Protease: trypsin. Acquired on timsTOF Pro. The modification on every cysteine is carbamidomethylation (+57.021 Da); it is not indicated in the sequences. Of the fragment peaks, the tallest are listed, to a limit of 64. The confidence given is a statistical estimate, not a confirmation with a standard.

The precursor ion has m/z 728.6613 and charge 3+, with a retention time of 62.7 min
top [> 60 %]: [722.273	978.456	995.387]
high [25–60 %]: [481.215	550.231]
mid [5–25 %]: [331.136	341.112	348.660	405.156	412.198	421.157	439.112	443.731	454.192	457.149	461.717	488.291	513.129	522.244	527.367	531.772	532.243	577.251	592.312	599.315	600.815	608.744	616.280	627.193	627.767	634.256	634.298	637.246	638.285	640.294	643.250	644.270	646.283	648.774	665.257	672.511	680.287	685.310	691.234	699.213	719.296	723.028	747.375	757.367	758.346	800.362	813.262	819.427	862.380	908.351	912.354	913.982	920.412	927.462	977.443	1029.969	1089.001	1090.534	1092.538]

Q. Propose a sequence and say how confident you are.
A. NQTHYIYGIVSWGDGCGEK
Chance of being right: 99%

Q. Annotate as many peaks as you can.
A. 550.231 = y5, 665.257 = y6, 722.273 = y7, 908.351 = y8, 995.387 = y9, 481.215 = b4, 644.270 = b5, 757.367 = b6, 920.412 = b7, 977.443 = b8, 1090.534 = b9, 616.280 = a5